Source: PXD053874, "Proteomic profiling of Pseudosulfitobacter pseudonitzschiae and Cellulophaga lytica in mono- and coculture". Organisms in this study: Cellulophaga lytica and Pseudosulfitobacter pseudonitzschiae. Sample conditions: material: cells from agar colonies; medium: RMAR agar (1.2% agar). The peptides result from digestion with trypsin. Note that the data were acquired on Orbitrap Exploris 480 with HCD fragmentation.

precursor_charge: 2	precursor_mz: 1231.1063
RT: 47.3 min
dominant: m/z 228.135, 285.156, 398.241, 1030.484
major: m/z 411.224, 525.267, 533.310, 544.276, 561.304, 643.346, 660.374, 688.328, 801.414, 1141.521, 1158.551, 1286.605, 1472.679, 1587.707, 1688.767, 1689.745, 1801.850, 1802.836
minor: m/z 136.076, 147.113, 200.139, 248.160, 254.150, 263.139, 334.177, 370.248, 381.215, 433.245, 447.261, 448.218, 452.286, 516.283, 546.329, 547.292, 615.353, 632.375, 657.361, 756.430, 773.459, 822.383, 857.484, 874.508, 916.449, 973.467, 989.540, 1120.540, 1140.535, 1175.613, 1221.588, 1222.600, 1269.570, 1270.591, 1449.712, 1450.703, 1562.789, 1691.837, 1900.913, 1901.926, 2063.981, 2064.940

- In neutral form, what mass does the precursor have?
  Neutral mass = 2 × (m/z − 1.00728) = 2460.198 Da.

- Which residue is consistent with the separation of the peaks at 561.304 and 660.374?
  The gap equals 99.070 and corresponds to valine (V), which has a residue mass of 99.068.

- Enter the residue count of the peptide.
  The peptide is 21 residues long.

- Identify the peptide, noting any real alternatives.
  NLGLYVLTDWQQGGDIYNYTK
ID confidence: 99%

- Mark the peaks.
  285.156,b3
1030.484,y9
228.135,b2
398.241,b4
660.374,b6
688.328,y5
1688.767,y14
643.346,b6-NH3
525.267,y4
1472.679,y12
1158.551,y10
561.304,b5
544.276,b5-NH3
1286.605,y11
1587.707,y13
1801.850,y15
801.414,y6
533.310,a5
1141.521,y10-NH3
411.224,y3
632.375,a6
756.430,b7-NH3
248.160,y2
200.139,a2
334.177,int(GLY)
1269.570,y11-NH3
136.076,Y immonium
973.467,y8
433.245,int(GLYV)
1901.926,y16 isotope
1222.600,prec-NH3^2
370.248,a4
381.215,b4-NH3
773.459,b7
1900.913,y16
916.449,y7
147.113,y1
989.540,b9
857.484,b8-NH3
874.508,b8
447.261,int(LGLY)
2063.981,y17
1140.535,y10-H2O
263.139,int(YV)
1175.613,b10

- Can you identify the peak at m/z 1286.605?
  m/z 1286.605 is y11: the last 11 residues (QQGGDIYNYTK), charge 1+.